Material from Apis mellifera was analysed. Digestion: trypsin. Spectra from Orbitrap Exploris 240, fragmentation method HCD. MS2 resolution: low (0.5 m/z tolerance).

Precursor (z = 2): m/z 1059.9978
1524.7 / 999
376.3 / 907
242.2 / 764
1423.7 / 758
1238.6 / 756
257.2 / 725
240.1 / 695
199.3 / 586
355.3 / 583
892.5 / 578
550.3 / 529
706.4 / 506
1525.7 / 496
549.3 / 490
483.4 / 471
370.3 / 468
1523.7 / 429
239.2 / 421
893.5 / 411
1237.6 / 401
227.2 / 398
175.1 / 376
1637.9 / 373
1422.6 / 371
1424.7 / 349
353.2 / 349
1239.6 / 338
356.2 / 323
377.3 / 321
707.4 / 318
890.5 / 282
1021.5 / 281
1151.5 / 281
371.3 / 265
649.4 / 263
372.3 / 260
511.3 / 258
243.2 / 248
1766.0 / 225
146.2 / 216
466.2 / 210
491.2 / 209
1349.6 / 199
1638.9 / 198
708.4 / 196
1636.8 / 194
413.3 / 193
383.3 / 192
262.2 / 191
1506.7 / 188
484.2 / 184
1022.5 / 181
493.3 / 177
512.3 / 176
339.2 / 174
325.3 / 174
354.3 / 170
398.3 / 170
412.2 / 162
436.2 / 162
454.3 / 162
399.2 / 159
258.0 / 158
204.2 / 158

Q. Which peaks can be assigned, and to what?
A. 175.1 [y1], 199.3 [a2], 227.2 [b2], 355.3 [b3], 376.3 [y3], 377.3 [y3 iso1], 466.2 [b4-NH3], 483.4 [b4], 484.2 [b4 iso1], 491.2 [y4], 511.3 [y9²⁺], 706.4 [y6], 892.5 [y8], 893.5 [y8 iso1], 1021.5 [y9], 1022.5 [y9 iso1], 1237.6 [y11], 1422.6 [y13], 1506.7 [y14-NH3], 1523.7 [y14], 1636.8 [y15]

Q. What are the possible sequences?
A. LIQQLTGQSEEGESQDSNR
Reliability: confident
Lower-ranked matches: none

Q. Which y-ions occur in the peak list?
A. y1, y3, y4, y6, y8, y9, y11, y13, y14 and y15.

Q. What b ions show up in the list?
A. b2, b3 and b4.